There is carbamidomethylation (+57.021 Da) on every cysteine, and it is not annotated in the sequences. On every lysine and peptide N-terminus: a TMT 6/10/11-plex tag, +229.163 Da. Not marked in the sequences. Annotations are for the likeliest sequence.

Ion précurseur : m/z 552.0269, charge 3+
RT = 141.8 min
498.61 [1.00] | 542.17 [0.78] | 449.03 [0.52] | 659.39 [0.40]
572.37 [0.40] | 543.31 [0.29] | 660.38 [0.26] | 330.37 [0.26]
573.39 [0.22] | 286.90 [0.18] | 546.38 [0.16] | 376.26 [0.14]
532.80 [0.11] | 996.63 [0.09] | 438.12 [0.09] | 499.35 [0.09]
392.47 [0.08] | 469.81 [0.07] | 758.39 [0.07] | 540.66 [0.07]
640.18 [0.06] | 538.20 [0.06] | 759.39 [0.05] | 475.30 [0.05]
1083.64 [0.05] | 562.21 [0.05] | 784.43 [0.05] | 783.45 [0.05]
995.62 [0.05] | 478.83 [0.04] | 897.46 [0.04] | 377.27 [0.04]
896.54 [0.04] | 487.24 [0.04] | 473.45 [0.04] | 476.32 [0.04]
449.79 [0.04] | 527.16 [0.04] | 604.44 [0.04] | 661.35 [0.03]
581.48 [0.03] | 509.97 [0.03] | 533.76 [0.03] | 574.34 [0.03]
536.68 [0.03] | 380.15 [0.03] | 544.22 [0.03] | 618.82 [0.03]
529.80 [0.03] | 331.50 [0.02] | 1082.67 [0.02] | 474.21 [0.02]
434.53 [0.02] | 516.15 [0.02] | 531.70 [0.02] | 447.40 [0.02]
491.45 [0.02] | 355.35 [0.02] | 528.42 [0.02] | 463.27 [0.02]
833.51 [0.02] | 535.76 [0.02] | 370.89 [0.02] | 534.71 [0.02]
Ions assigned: 498.61 [b7 2+] | 542.17 [b8 2+] | 449.03 [b6 2+] | 659.39 [y4] | 572.37 [y3] | 330.37 [y4 2+] | 286.90 [y3 2+] | 546.38 [parent-H2O 3+] | 376.26 [y1] | 532.80 [b8-H2O 2+] | 499.35 [a3] | 392.47 [b5 2+] | 758.39 [y5] | 475.30 [y2] | 783.45 [b5] | 995.62 [b7] | 377.27 [y1 13C] | 896.54 [b6] | 1082.67 [b8]
First choice: LLAQQLVSPVK, probability 0.99
Formula: C71[13C]8H138N16[15N]2O19 | Theoretical neutral mass: 1653.0595 Da | Precursor error: -0.4 ppm | Intensity explained: 65% | Cleavages seen: 6 of 10 | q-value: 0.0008 | Protein match: Malonyl-CoA-acyl carrier protein transacylase, mitochondrial (MCAT, Q8IVS2) | Protein positions: 315-325 | Species: Homo sapiens | Measured neutral mass: 1653.059 Da | Order not fixed by the main ion series: L1-Q5

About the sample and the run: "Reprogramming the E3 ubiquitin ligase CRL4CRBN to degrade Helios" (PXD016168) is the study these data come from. The sample is from Homo sapiens. The sample: run type: fraction series; strain: Jurkat; material: cells; health: T-cell acute lymphoblastic leukemia cell line; time: 4 hours; tmt channels: vehicle (DMSO) x3, ALV1 1 µM, ALV2 1 µM; fraction: 6. Protease: trypsin. Precursors were fragmented using CID; instrument: Orbitrap Fusion Lumos. Low-resolution MS/MS; allow 0.5 m/z on fragment masses.